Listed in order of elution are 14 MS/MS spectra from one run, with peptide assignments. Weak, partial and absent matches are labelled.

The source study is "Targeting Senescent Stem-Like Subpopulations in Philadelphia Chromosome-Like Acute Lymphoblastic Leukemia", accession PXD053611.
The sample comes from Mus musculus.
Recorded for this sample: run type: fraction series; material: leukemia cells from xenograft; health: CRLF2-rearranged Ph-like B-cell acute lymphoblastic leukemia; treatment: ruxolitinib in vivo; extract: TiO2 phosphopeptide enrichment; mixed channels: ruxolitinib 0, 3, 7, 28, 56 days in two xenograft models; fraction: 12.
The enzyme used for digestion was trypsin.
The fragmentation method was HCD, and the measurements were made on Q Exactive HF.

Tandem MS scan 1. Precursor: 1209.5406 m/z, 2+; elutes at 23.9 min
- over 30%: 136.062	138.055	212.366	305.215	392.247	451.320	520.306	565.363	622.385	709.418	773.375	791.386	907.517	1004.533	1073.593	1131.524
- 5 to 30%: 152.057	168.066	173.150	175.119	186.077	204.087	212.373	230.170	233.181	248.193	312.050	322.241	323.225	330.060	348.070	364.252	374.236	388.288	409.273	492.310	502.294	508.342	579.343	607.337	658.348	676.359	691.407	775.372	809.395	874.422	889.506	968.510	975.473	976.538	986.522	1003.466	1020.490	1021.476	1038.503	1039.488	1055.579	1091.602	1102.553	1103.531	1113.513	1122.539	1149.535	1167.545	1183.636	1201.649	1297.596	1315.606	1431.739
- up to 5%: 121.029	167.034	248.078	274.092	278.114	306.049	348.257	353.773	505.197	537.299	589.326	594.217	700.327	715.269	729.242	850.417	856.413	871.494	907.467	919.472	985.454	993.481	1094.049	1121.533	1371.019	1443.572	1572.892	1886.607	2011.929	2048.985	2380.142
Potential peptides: {"[TMTpro]-SQSSDT[Phospho]EQPS[Phospho]PTSGGGK[TMTpro]": 0.65, "[TMTpro]-SQSS[Phospho]DTEQPS[Phospho]PTSGGGK[TMTpro]": 0.35}
Same sequence; the site is what is uncertain.
Precursor neutral mass: 2417.067 Da
Annotated peaks, taking the likeliest candidate: 451.320 is y1, 508.342 is y2, 565.363 is y3, 622.385 is y4, 709.418 is y5, 907.517 is y7, 392.247 is b1, 520.306 is b2, 607.337 is b3, 809.395 is b5, 691.407 is y5-H2O, 889.506 is y7-H2O, 976.538 is y8-H3PO4, 1073.593 is y9-H3PO4, 537.299 is y9-H3PO4^2, 1201.649 is y10-H3PO4, 502.294 is b2-H2O, 589.326 is b3-H2O, 676.359 is b4-H2O, 791.386 is b5-H2O, 1021.476 is b7-H3PO4, 1149.535 is b8-H3PO4, 364.252 is a1, 492.310 is a2, 579.343 is a3, 305.215 is cleaved tag

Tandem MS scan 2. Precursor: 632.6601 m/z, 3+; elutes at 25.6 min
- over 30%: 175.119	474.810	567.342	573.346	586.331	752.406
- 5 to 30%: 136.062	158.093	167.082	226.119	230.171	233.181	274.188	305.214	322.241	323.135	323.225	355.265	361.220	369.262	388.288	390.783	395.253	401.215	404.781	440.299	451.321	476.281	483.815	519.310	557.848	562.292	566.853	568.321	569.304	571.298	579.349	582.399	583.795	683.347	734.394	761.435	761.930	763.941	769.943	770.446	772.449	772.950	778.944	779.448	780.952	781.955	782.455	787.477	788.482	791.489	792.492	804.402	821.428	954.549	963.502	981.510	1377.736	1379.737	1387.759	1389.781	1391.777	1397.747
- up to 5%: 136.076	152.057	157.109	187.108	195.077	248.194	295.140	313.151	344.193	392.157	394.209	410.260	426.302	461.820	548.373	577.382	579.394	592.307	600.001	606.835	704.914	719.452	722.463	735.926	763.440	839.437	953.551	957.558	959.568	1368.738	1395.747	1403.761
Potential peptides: {"[TMTpro]-K[TMTpro]AAS[Phospho]PS[Phospho]PQSVR": 0.99}
Formula: C63[13C]14H134N18[15N]4O28P2 | Calculated mass: 1894.9564 Da | Precursor neutral mass: 1894.958 Da
Annotated peaks: 175.119 is y1, 274.188 is y2, 361.220 is y3, 586.331 is y5, 369.262 is b1^2, 404.781 is b2^2, 440.299 is b3^2, 157.109 is y1-H2O, 158.093 is y1-NH3, 344.193 is y3-NH3, 568.321 is y5-H2O, 569.304 is y5-NH3, 752.406 is y7-H3PO4, 474.810 is b4-H3PO4^2, 606.835 is b6-H3PO4^2, 600.001 is precursor-H3PO4^3, 295.140 is int(PQS-H2O), 313.151 is int(PQS), 305.214 is cleaved tag

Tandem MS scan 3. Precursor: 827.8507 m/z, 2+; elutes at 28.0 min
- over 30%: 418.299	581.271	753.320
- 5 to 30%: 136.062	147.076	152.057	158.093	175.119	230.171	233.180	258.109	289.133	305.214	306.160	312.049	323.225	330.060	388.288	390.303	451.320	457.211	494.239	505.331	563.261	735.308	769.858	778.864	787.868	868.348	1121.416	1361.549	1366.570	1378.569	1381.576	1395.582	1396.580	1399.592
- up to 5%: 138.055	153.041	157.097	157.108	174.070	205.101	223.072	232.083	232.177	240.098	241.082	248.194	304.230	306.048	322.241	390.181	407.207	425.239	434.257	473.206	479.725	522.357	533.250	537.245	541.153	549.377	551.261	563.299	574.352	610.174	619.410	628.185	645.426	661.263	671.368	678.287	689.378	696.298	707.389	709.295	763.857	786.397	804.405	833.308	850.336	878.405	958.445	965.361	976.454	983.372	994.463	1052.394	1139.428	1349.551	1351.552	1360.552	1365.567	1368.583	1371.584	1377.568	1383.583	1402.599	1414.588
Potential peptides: {"[TMTpro]-LSS[Phospho]DDGDSSTMR": 0.99}
Formula: C55[13C]7H105N16[15N]2O30PS | Calculated mass: 1653.6878 Da | Precursor neutral mass: 1653.687 Da
Annotated peaks: 175.119 is y1, 306.160 is y2, 407.207 is y3, 494.239 is y4, 581.271 is y5, 696.298 is y6, 753.320 is y7, 868.348 is y8, 983.372 is y9, 418.299 is b1, 505.331 is b2, 1349.551 is b10, 157.108 is y1-H2O, 158.093 is y1-NH3, 289.133 is y2-NH3, 390.181 is y3-NH3, 563.261 is y5-H2O, 678.287 is y6-H2O, 735.308 is y7-H2O, 850.336 is y8-H2O, 965.361 is y9-H2O, 1052.394 is y10-H3PO4, 1139.428 is y11-H3PO4, 574.352 is b3-H3PO4, 689.378 is b4-H3PO4, 804.405 is b5-H3PO4, 976.454 is b7-H3PO4, 390.303 is a1, 778.864 is precursor-H3PO4^2, 305.214 is cleaved tag

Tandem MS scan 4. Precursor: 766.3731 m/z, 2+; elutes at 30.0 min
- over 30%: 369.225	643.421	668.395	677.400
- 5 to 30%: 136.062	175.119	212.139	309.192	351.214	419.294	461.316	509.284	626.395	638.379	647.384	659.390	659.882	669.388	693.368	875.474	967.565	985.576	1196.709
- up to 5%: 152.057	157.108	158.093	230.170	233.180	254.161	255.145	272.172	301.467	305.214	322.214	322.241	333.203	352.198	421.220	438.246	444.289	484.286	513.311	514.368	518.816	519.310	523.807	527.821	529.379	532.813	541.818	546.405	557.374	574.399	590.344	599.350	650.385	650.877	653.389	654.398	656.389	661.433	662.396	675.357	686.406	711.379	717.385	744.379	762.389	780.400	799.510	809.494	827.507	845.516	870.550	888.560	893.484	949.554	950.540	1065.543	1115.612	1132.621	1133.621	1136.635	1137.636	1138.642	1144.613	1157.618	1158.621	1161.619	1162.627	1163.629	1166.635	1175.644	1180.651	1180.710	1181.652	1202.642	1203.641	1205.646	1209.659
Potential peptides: {"[TMTpro]-RLS[Phospho]PSAS[Phospho]PPR": 0.95}
Formula: C53[13C]7H105N17[15N]2O23P2 | Calculated mass: 1530.7281 Da | Precursor neutral mass: 1530.732 Da
Annotated peaks: 175.119 is y1, 272.172 is y2, 369.225 is y3, 461.316 is b1, 574.399 is b2, 157.108 is y1-H2O, 158.093 is y1-NH3, 254.161 is y2-H2O, 255.145 is y2-NH3, 351.214 is y3-H2O, 352.198 is y3-NH3, 438.246 is y4-H3PO4, 509.284 is y5-H3PO4, 693.368 is y7-H3PO4, 557.374 is b2-NH3, 643.421 is b3-H3PO4, 827.507 is b5-H3PO4, 1065.543 is b7-H3PO4, 546.405 is a2, 717.385 is precursor-H3PO4^2, 305.214 is cleaved tag

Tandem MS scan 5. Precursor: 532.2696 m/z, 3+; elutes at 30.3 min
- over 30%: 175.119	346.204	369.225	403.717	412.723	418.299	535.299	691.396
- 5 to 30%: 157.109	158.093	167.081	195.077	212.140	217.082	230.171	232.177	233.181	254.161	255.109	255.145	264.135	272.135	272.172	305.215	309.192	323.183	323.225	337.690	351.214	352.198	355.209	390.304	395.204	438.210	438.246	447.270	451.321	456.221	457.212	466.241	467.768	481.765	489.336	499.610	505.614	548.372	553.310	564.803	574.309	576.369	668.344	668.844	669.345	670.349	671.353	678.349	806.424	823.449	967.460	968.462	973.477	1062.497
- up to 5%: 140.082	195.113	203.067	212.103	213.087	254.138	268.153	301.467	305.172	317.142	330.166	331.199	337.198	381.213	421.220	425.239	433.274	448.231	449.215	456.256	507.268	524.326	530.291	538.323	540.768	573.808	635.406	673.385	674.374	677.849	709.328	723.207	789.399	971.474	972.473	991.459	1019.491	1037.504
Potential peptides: {"[TMTpro]-LASDDRPS[Phospho]PPR": 0.99}
Formula: C58[13C]7H109N18[15N]2O24P | Calculated mass: 1593.7837 Da | Precursor neutral mass: 1593.787 Da
Annotated peaks: 175.119 is y1, 272.172 is y2, 369.225 is y3, 317.142 is y5^2, 418.299 is b1, 489.336 is b2, 576.369 is b3, 691.396 is b4, 806.424 is b5, 481.765 is b6^2, 530.291 is b7^2, 157.109 is y1-H2O, 158.093 is y1-NH3, 254.161 is y2-H2O, 255.145 is y2-NH3, 351.214 is y3-H2O, 352.198 is y3-NH3, 438.246 is y4-H3PO4, 535.299 is y5-H3PO4, 268.153 is y5-H3PO4^2, 346.204 is y6-H3PO4^2, 403.717 is y7-H3PO4^2, 673.385 is b4-H2O, 564.803 is b8-H3PO4^2, 390.304 is a1, 548.372 is a3, 499.610 is precursor-H3PO4^3, 195.113 is int(PP), 203.067 is int(SD), 272.135 is int(DR), 305.215 is cleaved tag

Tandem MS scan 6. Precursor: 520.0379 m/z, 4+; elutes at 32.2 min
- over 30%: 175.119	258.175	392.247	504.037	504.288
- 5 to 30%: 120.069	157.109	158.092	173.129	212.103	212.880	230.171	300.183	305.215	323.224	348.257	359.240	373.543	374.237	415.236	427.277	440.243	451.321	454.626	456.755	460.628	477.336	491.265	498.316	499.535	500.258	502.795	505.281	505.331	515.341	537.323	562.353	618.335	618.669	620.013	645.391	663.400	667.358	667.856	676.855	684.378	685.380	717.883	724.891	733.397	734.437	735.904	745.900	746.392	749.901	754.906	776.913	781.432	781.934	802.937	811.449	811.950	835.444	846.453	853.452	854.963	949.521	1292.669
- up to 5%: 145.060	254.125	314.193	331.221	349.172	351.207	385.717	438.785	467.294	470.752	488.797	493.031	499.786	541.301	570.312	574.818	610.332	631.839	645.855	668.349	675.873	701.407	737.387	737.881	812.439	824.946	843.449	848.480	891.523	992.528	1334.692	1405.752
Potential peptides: {"[TMTpro]-SIGTANRPM[Oxidation]GAGEALRR": 0.99}
Formula: C79[13C]7H150N28[15N]2O27S | Calculated mass: 2076.1183 Da | Precursor neutral mass: 2076.122 Da
Annotated peaks: 175.119 is y1, 331.221 is y2, 515.341 is y4, 258.175 is y4^2, 701.407 is y6, 351.207 is y6^2, 415.236 is y8^2, 843.449 is y16^2, 392.247 is b1, 505.331 is b2, 562.353 is b3, 663.400 is b4, 734.437 is b5, 848.480 is b6, 502.795 is b7^2, 157.109 is y1-H2O, 158.092 is y1-NH3, 314.193 is y2-NH3, 427.277 is y3-NH3, 498.316 is y4-NH3, 684.378 is y6-NH3, 811.449 is y8-H2O, 812.439 is y8-NH3, 645.391 is b4-H2O, 477.336 is a2, 504.037 is precursor-CH4SO^4, 305.215 is cleaved tag, 504.288 is precursor-CH4SO^4 iso1

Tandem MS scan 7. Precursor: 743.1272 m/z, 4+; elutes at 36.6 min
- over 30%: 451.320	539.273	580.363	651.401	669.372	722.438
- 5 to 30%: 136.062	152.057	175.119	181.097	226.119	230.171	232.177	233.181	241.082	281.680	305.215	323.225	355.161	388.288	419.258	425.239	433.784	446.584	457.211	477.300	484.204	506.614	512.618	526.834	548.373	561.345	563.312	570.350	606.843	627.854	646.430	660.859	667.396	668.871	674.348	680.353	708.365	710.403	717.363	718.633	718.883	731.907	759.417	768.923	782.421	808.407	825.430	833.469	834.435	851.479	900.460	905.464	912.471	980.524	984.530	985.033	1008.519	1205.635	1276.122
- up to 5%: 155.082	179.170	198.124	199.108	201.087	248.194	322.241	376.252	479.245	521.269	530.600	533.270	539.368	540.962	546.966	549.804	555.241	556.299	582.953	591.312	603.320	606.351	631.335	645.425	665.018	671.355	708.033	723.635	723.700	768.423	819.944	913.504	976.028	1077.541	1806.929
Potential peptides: {"[TMTpro]-NSGPQGPRRT[Phospho]PTMPQEEAAEK[TMTpro]": 0.98}
Formula: C109[13C]14H204N33[15N]4O43PS | Calculated mass: 2968.4723 Da | Precursor neutral mass: 2968.480 Da
Annotated peaks: 451.320 is y1, 580.363 is y2, 651.401 is y3, 722.438 is y4, 851.479 is y5, 980.524 is y6, 1205.635 is y8, 603.320 is y8^2, 1276.122 is y20^2, 419.258 is b1, 563.312 is b3, 549.804 is b8^2, 627.854 is b9^2, 479.245 is b10^3, 281.680 is y2-H2O^2, 833.469 is y5-H2O, 669.372 is b10-H3PO4^2, 768.423 is b12-H3PO4^2, 808.407 is b12-H2O^2, 718.633 is precursor-H3PO4^4, 355.161 is int(PQE), 484.204 is int(PQEE), 555.241 is int(PQEEA), 305.215 is cleaved tag, 718.883 is precursor-H3PO4^4 iso1, 768.923 is b12-H3PO4^2 iso1

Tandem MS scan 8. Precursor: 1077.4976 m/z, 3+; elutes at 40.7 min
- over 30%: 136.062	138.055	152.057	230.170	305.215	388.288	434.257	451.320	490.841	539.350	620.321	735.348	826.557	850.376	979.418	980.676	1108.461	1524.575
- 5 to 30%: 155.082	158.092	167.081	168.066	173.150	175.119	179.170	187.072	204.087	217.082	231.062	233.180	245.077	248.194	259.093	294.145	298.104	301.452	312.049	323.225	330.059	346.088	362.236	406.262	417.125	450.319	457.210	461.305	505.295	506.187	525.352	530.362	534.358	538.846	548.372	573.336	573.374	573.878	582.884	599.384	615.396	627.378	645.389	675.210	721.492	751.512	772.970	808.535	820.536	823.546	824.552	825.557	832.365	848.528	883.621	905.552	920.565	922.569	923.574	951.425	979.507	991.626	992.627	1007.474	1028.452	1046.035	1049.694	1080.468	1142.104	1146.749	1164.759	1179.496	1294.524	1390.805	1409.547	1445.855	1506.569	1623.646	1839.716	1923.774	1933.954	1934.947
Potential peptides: {"[TMTpro]-EADDDEEADDDVSEM[Oxidation]PS[Phospho]PK[TMTpro]K[TMTpro]": 0.98}
Formula: C112[13C]21H212N25[15N]6O56PS | Calculated mass: 3229.4679 Da | Precursor neutral mass: 3229.471 Da
Annotated peaks: 451.320 is y1, 883.621 is y2, 980.676 is y3, 490.841 is y3^2, 434.257 is b1, 505.295 is b2, 620.321 is b3, 735.348 is b4, 850.376 is b5, 979.418 is b6, 1108.461 is b7, 1179.496 is b8, 1294.524 is b9, 1409.547 is b10, 1524.575 is b11, 1623.646 is b12, 1839.716 is b14, 1049.694 is y4-H3PO4, 525.352 is y4-H3PO4^2, 1146.749 is y5-H3PO4, 573.878 is y5-H3PO4^2, 832.365 is b5-H2O, 1506.569 is b11-H2O, 406.262 is a1, 951.425 is a6, 1080.468 is a7, 187.072 is int(AD), 217.082 is int(SE), 231.062 is int(DD), 245.077 is int(DE), 259.093 is int(EE), 346.088 is int(DDD), 417.125 is int(ADDD), 530.362 is int(PK[TMTpro]), 305.215 is cleaved tag

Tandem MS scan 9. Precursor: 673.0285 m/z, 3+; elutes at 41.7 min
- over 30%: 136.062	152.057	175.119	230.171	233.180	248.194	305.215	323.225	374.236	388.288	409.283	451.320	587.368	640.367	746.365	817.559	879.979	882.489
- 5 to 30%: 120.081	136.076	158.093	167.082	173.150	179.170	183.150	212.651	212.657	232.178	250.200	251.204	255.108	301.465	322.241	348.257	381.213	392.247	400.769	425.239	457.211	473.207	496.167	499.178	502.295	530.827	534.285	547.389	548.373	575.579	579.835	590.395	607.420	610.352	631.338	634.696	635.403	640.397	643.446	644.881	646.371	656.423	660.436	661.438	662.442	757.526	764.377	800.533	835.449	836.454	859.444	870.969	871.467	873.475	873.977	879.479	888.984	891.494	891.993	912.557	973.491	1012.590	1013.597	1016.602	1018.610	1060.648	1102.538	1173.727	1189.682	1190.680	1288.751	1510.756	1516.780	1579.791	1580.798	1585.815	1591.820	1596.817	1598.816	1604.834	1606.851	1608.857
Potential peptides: {"[TMTpro]-S[Phospho]QEDLNEPIK[TMTpro]R": 0.99}
Formula: C71[13C]14H144N19[15N]4O30P | Calculated mass: 2016.0538 Da | Precursor neutral mass: 2016.064 Da
Annotated peaks: 175.119 is y1, 607.420 is y2, 817.559 is y4, 409.283 is y4^2, 1060.648 is y6, 530.827 is y6^2, 1173.727 is y7, 587.368 is y7^2, 1288.751 is y8, 644.881 is y8^2, 158.093 is y1-NH3, 590.395 is y2-NH3, 800.533 is y4-NH3, 400.769 is y4-NH3^2, 502.295 is b2-H3PO4, 631.338 is b3-H3PO4, 746.365 is b4-H3PO4, 859.444 is b5-H3PO4, 973.491 is b6-H3PO4, 1102.538 is b7-H3PO4, 640.367 is precursor-H3PO4^3, 643.446 is int(PIK[TMTpro]), 305.215 is cleaved tag

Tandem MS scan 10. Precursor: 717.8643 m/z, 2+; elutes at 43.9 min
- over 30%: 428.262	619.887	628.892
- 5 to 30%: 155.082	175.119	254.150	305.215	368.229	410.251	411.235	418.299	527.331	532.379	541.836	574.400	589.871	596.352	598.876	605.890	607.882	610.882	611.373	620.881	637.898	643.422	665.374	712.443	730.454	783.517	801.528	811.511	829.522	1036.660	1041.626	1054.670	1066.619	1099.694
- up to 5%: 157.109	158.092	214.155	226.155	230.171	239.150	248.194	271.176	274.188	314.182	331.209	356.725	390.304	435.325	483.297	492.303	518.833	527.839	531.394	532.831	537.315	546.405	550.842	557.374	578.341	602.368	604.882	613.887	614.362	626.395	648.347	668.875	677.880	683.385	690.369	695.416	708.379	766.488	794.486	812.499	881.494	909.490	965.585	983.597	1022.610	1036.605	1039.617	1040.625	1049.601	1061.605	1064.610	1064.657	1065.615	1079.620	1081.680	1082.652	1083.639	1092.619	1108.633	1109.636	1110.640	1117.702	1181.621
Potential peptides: {"[TMTpro]-LRS[Phospho]S[Phospho]VPGVR": 0.99}
Formula: C49[13C]7H102N16[15N]2O21P2 | Calculated mass: 1433.7118 Da | Precursor neutral mass: 1433.714 Da
Annotated peaks: 175.119 is y1, 274.188 is y2, 331.209 is y3, 428.262 is y4, 527.331 is y5, 418.299 is b1, 574.400 is b2, 157.109 is y1-H2O, 158.092 is y1-NH3, 314.182 is y3-NH3, 410.251 is y4-H2O, 411.235 is y4-NH3, 596.352 is y6-H3PO4, 557.374 is b2-NH3, 643.422 is b3-H3PO4, 909.490 is b5-H3PO4, 390.304 is a1, 546.405 is a2, 668.875 is precursor-H3PO4^2, 254.150 is int(VPG), 305.215 is cleaved tag

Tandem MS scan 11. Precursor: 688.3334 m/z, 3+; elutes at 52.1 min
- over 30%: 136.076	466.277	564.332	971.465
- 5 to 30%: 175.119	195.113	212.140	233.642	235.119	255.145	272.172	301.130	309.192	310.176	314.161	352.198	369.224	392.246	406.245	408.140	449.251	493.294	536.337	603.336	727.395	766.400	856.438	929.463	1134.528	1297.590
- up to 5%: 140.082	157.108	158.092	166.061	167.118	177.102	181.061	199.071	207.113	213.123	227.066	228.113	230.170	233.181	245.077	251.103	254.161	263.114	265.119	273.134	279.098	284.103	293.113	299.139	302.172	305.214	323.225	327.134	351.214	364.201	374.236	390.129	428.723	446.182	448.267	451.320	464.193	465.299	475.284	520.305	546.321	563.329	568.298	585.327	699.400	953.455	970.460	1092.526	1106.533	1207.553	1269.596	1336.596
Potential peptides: {"[TMTpro]-STAYEDYYYHPPPR": 0.99}
Formula: C90[13C]7H132N20[15N]2O28 | Calculated mass: 2061.9757 Da | Precursor neutral mass: 2061.978 Da
Annotated peaks: 175.119 is y1, 272.172 is y2, 369.224 is y3, 466.277 is y4, 233.642 is y4^2, 603.336 is y5, 302.172 is y5^2, 766.400 is y6, 929.463 is y7, 1092.526 is y8, 1207.553 is y9, 1336.596 is y10, 392.246 is b1, 493.294 is b2, 564.332 is b3, 727.395 is b4, 856.438 is b5, 971.465 is b6, 1134.528 is b7, 1297.590 is b8, 157.108 is y1-H2O, 158.092 is y1-NH3, 254.161 is y2-H2O, 255.145 is y2-NH3, 351.214 is y3-H2O, 352.198 is y3-NH3, 448.267 is y4-H2O, 449.251 is y4-NH3, 475.284 is b2-H2O, 546.321 is b3-H2O, 953.455 is b6-H2O, 465.299 is a2, 536.337 is a3, 699.400 is a4, 1106.533 is a7, 1269.596 is a8, 167.118 is int(PP-CO), 195.113 is int(PP), 227.066 is int(ED-H2O), 235.119 is int(HP), 245.077 is int(ED), 251.103 is int(DY-CO), 265.119 is int(YE-CO), 273.134 is int(YH-CO), 279.098 is int(DY), 293.113 is int(YE), 299.139 is int(YY-CO), 301.130 is int(YH), 327.134 is int(YY), 390.129 is int(YED-H2O), 408.140 is int(YED), 464.193 is int(YYH), 136.076 is imm. Y, 305.214 is cleaved tag

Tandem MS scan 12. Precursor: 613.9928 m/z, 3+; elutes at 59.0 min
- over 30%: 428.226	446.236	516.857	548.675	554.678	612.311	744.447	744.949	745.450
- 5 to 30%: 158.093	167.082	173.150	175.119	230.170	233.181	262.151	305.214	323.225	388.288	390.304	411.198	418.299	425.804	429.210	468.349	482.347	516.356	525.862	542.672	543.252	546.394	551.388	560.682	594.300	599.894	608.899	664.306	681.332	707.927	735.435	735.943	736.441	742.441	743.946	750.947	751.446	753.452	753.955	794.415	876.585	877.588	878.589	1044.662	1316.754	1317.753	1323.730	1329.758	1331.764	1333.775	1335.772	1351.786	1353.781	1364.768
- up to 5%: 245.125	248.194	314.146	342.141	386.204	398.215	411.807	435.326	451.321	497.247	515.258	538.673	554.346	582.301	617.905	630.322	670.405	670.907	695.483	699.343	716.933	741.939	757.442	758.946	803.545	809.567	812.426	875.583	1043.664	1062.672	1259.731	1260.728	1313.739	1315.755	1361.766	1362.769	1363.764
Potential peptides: {"[TMTpro]-LK[TMTpro]LS[Phospho]PS[Phospho]PSSR": 0.90}
Formula: C62[13C]14H134N16[15N]4O27P2 | Calculated mass: 1838.9554 Da | Precursor neutral mass: 1838.957 Da
Annotated peaks: 175.119 is y1, 262.151 is y2, 446.236 is y4, 418.299 is b1, 425.804 is b2^2, 482.347 is b3^2, 158.093 is y1-NH3, 245.125 is y2-NH3, 428.226 is y4-H2O, 429.210 is y4-NH3, 515.258 is y5-H3PO4, 612.311 is y6-H3PO4, 516.857 is b4-H3PO4^2, 390.304 is a1, 305.214 is cleaved tag

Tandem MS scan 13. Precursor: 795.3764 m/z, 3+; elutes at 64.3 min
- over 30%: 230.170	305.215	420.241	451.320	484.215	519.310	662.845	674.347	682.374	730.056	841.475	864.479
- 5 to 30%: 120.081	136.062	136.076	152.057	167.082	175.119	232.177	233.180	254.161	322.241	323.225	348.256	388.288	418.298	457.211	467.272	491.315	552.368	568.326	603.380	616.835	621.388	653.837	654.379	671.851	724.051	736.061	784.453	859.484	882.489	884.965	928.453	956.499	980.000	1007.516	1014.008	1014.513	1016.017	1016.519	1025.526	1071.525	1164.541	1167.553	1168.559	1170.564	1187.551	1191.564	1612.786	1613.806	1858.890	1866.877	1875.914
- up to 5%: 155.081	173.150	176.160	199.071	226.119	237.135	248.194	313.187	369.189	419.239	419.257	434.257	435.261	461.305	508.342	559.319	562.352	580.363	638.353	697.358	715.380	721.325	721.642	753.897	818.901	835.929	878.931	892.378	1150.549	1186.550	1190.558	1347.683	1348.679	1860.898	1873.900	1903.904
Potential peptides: {"[TMTpro]-DVYLS[Phospho]PRDDGYS[Phospho]TK[TMTpro]": 0.98}
Formula: C86[13C]14H158N20[15N]4O38P2 | Calculated mass: 2383.0995 Da | Precursor neutral mass: 2383.107 Da
Annotated peaks: 451.320 is y1, 552.368 is y2, 420.241 is b1, 519.310 is b2, 682.374 is b3, 621.388 is y3-H3PO4, 784.453 is y4-H3PO4, 841.475 is y5-H3PO4, 956.499 is y6-H3PO4, 1071.525 is y7-H3PO4, 662.845 is y9-H3PO4^2, 864.479 is b5-H3PO4, 559.319 is b7-H3PO4^2, 616.835 is b8-H3PO4^2, 1347.683 is b9-H3PO4, 674.347 is b9-H3PO4^2, 491.315 is a2, 654.379 is a3, 254.161 is int(PR), 369.189 is int(PRD), 484.215 is int(PRDD), 136.076 is imm. Y, 305.215 is cleaved tag, 1348.679 is b9-H3PO4 iso1

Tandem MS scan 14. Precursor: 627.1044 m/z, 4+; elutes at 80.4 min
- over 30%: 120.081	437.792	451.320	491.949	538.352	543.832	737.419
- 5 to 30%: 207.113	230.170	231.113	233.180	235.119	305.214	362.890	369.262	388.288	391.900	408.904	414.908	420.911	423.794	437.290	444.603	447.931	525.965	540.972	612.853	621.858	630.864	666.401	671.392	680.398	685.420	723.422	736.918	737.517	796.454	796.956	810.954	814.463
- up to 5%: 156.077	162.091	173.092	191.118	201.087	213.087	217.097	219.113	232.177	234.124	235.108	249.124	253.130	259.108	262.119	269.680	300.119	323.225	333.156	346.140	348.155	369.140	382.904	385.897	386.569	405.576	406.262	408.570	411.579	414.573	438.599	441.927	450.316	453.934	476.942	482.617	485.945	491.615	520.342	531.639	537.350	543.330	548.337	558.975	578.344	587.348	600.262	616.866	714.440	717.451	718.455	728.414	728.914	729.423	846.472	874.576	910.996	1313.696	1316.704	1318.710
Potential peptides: {"[TMTpro]-K[TMTpro]HPDSSVNFAEFSK[TMTpro]": 0.99}
Formula: C95[13C]21H180N22[15N]6O32 | Calculated mass: 2504.3845 Da | Precursor neutral mass: 2504.388 Da
Annotated peaks: 451.320 is y1, 538.352 is y2, 269.680 is y2^2, 685.420 is y3, 814.463 is y4, 737.517 is b1, 369.262 is b1^2, 874.576 is b2, 437.792 is b2^2, 543.832 is b4^2, 362.890 is b4^3, 587.348 is b5^2, 391.900 is b5^3, 630.864 is b6^2, 420.911 is b6^3, 680.398 is b7^2, 453.934 is b7^3, 737.419 is b8^2, 491.949 is b8^3, 810.954 is b9^2, 540.972 is b9^3, 846.472 is b10^2, 910.996 is b11^2, 520.342 is y2-H2O, 796.454 is y4-H2O, 578.344 is b5-H2O^2, 621.858 is b6-H2O^2, 671.392 is b7-H2O^2, 728.414 is b8-H2O^2, 173.092 is int(AE-CO), 191.118 is int(FA-CO), 201.087 is int(AE), 207.113 is int(FS-CO), 213.087 is int(PD), 217.097 is int(FS-H2O), 219.113 is int(FA), 234.124 is int(NF-CO), 235.108 is int(FS), 235.119 is int(HP), 262.119 is int(NF), 300.119 is int(PDS), 333.156 is int(NFA), 348.155 is int(FAE), 600.262 is int(PDSSVN), 120.081 is imm. F, 305.214 is cleaved tag, 728.914 is b8-H2O^2 iso1